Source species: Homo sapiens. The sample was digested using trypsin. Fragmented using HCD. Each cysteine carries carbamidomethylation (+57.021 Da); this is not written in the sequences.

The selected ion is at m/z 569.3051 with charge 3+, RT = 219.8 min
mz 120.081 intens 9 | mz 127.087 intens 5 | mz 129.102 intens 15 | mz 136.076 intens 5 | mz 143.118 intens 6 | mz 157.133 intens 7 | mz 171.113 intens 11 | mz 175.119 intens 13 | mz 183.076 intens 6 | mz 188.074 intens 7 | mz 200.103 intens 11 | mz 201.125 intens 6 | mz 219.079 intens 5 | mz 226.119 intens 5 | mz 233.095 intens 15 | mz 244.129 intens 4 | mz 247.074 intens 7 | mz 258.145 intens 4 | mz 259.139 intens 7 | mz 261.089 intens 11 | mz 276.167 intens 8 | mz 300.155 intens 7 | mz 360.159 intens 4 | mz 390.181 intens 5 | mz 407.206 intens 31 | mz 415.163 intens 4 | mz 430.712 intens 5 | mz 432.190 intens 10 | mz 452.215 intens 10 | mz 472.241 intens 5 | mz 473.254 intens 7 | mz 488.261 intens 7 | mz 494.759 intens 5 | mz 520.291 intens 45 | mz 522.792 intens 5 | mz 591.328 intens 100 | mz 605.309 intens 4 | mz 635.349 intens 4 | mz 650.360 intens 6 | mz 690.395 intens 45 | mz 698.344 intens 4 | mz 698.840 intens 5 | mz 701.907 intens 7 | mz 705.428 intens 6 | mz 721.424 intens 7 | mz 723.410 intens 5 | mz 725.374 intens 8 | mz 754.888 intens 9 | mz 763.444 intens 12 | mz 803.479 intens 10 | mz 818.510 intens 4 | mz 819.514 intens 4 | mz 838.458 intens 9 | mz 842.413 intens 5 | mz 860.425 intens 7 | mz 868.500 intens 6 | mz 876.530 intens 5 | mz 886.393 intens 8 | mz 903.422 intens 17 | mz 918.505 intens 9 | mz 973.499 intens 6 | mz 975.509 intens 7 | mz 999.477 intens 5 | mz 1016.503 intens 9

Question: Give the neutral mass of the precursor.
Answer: A neutral mass of 1704.893 Da follows from (m/z − 1.00728) × 3.

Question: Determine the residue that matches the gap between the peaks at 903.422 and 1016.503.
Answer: The gap is 113.081, which matches leucine or isoleucine (L/I), residue mass 113.084.

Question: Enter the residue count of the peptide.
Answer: Number of residues: 14.

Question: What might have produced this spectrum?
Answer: [Carbamyl]-MEKLDKDIVALMTR (confident)

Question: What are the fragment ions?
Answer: [(143.118, "int(VA-CO)"), (171.113, "int(VA)"), (175.119, "y1"), (233.095, "int(MT)"), (244.129, "int(DK)"), (258.145, "int(EK)"), (259.139, "y2-NH3"), (276.167, "y2"), (390.181, "y3-NH3"), (407.206, "y3"), (415.163, "b3-NH3"), (432.190, "b3"), (452.215, "b7^2+"), (472.241, "int(LDKD)"), (520.291, "y4"), (591.328, "y5"), (690.395, "y6"), (701.907, "y12^2+"), (803.479, "y7"), (886.393, "b7-NH3"), (903.422, "b7"), (918.505, "y8"), (999.477, "b8-NH3"), (1016.503, "b8")]